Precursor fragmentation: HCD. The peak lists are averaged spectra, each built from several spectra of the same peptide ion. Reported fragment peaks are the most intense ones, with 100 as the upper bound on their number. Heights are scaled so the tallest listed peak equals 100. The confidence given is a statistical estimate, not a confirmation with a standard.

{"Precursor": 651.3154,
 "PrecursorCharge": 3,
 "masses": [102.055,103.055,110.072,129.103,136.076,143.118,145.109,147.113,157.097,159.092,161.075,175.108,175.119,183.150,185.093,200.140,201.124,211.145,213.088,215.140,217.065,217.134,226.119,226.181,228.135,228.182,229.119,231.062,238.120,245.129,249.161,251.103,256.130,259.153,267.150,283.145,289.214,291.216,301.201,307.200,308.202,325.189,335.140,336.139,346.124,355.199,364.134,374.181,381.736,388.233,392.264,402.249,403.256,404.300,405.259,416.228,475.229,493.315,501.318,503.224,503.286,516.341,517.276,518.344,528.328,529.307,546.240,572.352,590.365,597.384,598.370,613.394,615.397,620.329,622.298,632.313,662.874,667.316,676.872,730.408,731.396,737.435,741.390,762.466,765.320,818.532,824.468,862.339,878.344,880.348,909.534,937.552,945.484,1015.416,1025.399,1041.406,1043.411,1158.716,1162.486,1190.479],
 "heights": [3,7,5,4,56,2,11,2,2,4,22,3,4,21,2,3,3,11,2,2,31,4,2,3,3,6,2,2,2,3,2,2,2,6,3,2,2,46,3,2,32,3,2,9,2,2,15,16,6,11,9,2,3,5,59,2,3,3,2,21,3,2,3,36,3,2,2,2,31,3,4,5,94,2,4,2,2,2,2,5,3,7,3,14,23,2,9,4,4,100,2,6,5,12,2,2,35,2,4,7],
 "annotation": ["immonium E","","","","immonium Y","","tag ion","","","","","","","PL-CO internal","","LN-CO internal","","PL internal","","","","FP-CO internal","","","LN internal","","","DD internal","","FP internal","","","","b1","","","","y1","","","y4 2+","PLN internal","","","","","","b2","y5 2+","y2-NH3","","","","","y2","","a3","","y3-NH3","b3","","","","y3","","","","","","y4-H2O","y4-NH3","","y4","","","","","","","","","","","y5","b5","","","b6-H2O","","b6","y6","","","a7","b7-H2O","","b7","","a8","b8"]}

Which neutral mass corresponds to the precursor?
1950.924 Da = 3 × (m/z − 1.00728).

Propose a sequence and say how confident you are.
(itraq4)-NDEFDDYFFPLNK(itraq4) - 99%